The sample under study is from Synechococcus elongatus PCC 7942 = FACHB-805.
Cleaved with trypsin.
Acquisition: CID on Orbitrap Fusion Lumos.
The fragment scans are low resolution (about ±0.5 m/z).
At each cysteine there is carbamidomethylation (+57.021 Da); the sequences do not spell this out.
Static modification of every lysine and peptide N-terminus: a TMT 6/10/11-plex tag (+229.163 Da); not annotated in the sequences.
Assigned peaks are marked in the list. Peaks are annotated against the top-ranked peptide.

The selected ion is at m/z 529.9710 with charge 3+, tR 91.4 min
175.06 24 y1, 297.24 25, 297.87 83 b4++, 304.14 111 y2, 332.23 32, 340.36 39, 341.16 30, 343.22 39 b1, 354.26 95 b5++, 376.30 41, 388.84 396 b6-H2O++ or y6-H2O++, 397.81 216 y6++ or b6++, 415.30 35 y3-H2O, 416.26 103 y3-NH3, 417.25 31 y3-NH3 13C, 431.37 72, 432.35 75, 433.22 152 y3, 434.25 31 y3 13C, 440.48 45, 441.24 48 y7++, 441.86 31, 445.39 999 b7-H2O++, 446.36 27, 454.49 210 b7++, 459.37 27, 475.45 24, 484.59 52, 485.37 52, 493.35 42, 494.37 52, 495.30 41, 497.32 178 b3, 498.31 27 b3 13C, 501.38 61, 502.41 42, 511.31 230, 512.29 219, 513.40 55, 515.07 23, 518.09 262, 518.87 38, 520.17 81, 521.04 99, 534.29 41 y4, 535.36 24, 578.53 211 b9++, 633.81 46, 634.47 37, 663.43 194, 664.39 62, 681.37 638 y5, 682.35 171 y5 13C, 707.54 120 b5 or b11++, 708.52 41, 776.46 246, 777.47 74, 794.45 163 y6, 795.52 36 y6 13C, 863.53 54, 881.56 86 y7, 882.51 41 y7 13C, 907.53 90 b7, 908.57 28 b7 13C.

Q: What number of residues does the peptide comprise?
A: It contains 12 residues.

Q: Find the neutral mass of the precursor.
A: The value is 1586.891 Da, the product of (m/z − 1.00728) and 3.

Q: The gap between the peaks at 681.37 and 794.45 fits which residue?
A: Here the gap is 113.08, a match for leucine or isoleucine (L/I) with its residue mass of 113.08.

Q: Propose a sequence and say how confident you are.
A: LPGPLSLFTEER, probability 0.99

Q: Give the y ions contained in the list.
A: y1, y2, y3, y4, y5, y6 and y7.

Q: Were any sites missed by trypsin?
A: None.

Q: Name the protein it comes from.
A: Bicarbonate transport system permease protein CmpB (cmpB, Q55106), residues 52 to 63.

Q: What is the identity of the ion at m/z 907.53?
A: You are looking at b7 at m/z 907.53, which corresponds to the first 7 residues (LPGPLSL), charge 1+.